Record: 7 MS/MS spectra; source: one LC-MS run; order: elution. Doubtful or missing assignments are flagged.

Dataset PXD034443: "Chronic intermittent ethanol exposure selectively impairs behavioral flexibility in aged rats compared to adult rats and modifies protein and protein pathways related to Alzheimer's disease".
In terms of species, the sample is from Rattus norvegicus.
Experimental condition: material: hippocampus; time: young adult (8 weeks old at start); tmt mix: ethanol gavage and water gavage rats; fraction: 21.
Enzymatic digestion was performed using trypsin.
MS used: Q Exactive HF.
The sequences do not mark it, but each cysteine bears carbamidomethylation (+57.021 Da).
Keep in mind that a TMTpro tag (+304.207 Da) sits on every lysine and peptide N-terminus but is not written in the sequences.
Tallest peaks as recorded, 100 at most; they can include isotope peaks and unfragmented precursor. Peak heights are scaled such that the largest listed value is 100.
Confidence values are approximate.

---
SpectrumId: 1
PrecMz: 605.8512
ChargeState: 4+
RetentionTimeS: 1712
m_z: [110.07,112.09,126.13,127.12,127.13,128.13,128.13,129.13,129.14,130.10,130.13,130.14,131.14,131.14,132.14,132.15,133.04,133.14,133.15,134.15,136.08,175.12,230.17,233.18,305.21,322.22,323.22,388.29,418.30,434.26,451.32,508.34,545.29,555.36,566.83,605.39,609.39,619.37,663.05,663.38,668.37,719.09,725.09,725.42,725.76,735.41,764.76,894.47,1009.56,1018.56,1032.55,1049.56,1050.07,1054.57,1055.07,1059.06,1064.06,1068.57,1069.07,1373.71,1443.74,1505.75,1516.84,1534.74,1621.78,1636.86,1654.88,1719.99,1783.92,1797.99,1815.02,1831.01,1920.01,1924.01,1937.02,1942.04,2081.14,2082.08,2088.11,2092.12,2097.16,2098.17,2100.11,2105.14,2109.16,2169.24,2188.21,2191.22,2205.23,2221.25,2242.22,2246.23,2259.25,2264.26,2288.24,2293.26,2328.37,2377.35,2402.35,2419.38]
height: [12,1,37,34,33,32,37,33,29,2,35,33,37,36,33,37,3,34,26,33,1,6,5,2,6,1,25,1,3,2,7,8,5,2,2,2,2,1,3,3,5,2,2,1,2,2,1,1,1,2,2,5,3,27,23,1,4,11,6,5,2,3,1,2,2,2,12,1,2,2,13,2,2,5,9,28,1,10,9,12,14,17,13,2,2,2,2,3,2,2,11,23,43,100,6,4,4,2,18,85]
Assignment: no reliable match

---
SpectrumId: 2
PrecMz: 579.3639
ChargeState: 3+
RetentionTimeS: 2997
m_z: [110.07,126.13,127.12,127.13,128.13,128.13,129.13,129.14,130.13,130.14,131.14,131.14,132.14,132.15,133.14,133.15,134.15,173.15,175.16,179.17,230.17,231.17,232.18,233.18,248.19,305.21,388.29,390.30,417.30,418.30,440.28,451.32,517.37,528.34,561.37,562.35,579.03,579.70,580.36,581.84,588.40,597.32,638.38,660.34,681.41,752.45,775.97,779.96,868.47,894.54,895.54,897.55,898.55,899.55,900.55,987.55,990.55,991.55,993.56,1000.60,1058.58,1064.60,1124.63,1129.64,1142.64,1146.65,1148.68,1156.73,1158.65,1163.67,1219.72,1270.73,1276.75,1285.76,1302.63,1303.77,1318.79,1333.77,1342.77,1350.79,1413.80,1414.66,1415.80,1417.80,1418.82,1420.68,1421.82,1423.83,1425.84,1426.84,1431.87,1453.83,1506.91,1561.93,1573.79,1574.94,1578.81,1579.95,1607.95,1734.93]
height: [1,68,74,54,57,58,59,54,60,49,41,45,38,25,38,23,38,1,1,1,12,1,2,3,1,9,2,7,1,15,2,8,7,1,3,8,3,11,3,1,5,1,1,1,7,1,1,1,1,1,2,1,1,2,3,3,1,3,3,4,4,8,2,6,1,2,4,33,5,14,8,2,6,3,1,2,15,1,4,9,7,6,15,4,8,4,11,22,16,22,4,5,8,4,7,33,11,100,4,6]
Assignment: unidentified

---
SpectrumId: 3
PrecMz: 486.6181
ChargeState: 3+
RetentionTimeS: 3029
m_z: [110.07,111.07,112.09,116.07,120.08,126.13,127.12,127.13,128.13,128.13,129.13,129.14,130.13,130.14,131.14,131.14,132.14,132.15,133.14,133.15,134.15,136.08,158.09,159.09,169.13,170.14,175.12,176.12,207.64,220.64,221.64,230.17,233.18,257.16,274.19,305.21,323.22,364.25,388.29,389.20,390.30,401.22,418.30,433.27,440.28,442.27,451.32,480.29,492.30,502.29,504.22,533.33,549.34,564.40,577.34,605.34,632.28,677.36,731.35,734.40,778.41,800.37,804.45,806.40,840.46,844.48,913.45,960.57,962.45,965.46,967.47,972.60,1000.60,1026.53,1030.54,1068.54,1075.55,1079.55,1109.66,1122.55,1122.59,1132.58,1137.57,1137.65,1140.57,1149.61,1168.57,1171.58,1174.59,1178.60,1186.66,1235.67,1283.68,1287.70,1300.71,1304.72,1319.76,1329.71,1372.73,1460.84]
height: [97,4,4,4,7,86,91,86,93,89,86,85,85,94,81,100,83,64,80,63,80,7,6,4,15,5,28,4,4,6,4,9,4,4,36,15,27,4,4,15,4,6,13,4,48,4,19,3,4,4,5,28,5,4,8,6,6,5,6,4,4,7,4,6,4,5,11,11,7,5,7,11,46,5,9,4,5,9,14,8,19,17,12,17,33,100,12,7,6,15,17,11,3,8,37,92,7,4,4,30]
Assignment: unassigned

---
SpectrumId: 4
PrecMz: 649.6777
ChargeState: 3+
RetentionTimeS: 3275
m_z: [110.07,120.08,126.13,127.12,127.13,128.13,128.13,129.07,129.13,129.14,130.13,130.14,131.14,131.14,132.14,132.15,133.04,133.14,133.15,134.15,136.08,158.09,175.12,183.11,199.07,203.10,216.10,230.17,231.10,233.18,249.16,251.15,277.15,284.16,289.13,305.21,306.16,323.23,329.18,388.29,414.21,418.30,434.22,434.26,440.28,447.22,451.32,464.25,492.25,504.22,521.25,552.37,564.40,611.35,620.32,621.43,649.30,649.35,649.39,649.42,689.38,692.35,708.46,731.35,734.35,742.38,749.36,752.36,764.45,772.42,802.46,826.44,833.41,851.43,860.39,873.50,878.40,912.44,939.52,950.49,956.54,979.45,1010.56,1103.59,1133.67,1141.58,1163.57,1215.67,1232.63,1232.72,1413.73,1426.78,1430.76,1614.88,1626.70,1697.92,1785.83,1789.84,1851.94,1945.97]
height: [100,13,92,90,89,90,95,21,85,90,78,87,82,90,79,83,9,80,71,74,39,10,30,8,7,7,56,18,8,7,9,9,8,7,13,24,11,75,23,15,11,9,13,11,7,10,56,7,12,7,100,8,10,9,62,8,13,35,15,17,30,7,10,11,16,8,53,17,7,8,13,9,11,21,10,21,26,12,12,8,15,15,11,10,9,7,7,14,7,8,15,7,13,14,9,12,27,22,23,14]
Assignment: CEASVVECSGLK, probability 90%
Monoisotopic mass: 1946.0098 Da
Annotated peaks: reporter at 126.13, reporter at 127.12, reporter at 127.13, reporter at 128.13, reporter at 128.13, reporter at 129.13, reporter at 129.14, reporter at 130.13, reporter at 130.14, reporter at 131.14, reporter at 131.14, reporter at 132.14, reporter at 132.15, imm(C(cam)) at 133.04, reporter at 133.14, reporter at 133.15, reporter at 134.15, tag ion at 305.21, y1 at 451.32, y2 at 564.40, y3 at 621.43, y4 at 708.46, b4-H2O at 734.35, b4 at 752.36, b5-H2O at 833.41, b5 at 851.43, b6 at 950.49

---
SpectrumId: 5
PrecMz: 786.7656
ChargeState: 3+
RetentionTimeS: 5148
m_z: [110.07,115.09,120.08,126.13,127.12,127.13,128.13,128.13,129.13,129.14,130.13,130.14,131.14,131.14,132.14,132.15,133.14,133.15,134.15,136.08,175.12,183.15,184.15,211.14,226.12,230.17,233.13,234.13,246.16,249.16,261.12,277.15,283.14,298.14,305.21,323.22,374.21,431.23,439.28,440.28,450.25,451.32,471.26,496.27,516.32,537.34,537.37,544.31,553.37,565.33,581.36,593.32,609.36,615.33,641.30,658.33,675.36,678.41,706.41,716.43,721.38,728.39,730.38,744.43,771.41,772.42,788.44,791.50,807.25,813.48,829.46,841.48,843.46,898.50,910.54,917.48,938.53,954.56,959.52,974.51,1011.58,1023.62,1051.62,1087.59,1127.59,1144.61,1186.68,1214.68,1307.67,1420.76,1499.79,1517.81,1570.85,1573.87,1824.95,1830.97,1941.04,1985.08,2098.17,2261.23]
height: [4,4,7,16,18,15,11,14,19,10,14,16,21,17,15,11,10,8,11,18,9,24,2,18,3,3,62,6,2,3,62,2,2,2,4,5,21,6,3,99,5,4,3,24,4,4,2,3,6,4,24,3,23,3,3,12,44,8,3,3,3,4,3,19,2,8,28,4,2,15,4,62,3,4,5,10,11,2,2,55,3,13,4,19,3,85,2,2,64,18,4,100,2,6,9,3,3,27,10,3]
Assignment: no confident match

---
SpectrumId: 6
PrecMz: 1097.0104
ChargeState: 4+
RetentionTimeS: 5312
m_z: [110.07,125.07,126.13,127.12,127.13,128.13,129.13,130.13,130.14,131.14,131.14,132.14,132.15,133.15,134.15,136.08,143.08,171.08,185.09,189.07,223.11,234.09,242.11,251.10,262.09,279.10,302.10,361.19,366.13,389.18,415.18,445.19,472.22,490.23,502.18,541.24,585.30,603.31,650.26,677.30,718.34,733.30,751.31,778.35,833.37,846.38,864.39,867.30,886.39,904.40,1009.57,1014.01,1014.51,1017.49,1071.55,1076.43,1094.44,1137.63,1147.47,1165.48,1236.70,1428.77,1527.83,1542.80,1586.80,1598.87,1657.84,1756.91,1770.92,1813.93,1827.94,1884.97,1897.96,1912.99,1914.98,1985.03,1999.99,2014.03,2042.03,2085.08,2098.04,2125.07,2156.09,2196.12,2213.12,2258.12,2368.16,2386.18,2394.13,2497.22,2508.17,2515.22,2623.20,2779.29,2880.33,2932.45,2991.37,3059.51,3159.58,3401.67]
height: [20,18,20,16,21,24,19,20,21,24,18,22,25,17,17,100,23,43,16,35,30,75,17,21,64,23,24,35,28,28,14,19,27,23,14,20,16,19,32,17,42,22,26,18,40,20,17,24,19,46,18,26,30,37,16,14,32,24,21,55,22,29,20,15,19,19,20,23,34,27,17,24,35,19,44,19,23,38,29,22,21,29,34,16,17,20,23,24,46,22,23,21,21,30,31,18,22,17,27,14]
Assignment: no peptide assigned

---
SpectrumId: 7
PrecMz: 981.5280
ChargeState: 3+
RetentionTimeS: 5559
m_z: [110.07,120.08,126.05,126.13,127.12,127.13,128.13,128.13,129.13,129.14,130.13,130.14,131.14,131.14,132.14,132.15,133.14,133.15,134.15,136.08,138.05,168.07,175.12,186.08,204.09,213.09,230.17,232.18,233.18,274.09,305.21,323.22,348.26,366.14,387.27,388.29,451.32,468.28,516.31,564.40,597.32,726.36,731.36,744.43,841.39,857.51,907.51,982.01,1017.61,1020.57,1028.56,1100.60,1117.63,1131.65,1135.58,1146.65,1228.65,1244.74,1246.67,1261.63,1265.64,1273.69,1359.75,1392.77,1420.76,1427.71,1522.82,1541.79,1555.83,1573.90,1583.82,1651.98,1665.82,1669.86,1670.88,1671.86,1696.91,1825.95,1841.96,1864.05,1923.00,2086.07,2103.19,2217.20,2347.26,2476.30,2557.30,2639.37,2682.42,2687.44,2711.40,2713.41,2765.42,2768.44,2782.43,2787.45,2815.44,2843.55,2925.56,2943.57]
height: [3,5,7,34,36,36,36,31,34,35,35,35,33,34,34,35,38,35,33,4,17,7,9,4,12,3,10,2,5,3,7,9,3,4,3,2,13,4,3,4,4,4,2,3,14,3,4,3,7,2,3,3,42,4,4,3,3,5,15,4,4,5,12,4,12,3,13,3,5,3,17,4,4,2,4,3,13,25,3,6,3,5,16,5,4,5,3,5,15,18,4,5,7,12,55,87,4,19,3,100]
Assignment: unassigned